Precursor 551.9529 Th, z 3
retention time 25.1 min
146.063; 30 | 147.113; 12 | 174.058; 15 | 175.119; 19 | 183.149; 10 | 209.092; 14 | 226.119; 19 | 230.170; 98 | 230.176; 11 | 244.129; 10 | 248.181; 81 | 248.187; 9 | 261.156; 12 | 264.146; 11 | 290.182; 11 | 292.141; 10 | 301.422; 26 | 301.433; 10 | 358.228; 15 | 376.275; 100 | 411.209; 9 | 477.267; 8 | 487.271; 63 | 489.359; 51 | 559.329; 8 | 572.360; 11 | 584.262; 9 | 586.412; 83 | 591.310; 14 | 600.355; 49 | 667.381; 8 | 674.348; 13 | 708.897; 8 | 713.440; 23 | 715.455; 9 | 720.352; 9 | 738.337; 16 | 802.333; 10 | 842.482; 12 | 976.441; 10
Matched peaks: 376.275 = y1 +K(+229.16); 489.359 = y2 +L; 586.412 = y3 +P; 715.455 = y4 +E; 358.228 = y4^2; 667.381 = y10^2; 174.058 = b1 +(+42.01)-M; 802.333 = b7; 584.262 = b5-CH4SO; 738.337 = b7-CH4SO; 146.063 = a1; 292.141 = int(PGH); 230.170 = tag ion
First choice: (+42.01)-MM(+15.99)NGRPGHEPLK(+229.16)
Confidence: 0.90
Competing matches: (+42.01)-M(+15.99)MNGRPGHEPLK(+229.16) [0.05]
Localization is not certain.
Chemical formula: C67[13C]4H117N20[15N]O20S2
Calculated mass: 1652.8330 Da
Matched intensity: 48%
Bonds covered: 7 of 11
Protein match: NADH dehydrogenase [ubiquinone] 1 subunit C2 (Ndufc2, Q9CQ54)
Order not fixed by the main ion series: N3-G7

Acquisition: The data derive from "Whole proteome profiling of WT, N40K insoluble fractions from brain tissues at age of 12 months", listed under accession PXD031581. Sample source (organism): Mus musculus. The sample: run type: fraction series; material: hippocampus; time: 12 months of age; extract: RIPA-insoluble fraction (8 M urea, 2% SDS); tmt mix: wild type and N40K transgenic; fraction: 28. The proteins underwent trypsin digestion. Mass spectrometer: Q Exactive HF. Fragmentation method: HCD.